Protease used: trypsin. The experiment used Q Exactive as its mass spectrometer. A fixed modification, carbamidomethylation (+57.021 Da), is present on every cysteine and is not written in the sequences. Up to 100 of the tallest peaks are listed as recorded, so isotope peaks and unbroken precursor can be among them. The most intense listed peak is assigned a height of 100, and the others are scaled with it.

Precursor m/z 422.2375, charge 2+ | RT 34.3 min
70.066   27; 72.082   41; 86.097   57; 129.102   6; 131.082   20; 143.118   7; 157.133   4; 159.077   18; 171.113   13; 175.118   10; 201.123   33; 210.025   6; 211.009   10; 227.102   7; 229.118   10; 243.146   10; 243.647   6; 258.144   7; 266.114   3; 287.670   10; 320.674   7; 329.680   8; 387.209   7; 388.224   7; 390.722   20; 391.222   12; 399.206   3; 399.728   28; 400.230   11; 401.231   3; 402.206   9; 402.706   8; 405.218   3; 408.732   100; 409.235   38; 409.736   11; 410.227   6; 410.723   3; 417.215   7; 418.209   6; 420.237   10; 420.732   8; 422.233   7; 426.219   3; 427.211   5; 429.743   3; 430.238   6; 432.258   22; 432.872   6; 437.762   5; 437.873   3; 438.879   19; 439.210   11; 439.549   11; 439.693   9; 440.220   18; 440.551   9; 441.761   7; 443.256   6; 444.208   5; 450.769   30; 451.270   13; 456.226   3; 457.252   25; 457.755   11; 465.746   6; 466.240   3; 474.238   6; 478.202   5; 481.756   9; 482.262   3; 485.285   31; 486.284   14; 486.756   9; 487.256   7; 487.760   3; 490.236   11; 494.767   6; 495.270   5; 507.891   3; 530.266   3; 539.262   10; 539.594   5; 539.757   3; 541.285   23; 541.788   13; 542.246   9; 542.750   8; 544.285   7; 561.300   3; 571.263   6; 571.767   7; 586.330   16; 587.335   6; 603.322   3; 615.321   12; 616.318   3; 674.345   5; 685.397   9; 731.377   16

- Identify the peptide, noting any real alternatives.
  SAVTPGGVR
Confidence: near certain
Other candidates: none in contention

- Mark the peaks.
  - P immonium, 70.066
- V immonium, 72.082
- a_2, 131.082
- b_2, 159.077
- y_1, 175.118
- y_5^2+, 243.146
- y_5^2+ isotope, 243.647
- b_3, 258.144
- y_4, 388.224
- y_5, 485.285
- y_5 isotope, 486.284
- y_6, 586.330
- y_6 isotope, 587.335
- y_7, 685.397

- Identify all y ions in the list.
  y1, y4, y5, y6 and y7.

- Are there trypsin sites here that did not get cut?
  Count: 0.

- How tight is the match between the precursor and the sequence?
  That is an error of -0.7 ppm, since the calculated m/z is 422.2378.

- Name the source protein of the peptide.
  Serine hydroxymethyltransferase (SHMT, B5Y594, Phaeodactylum tricornutum), residues 377 to 385; the same sequence is also encoded elsewhere (other genes: 2).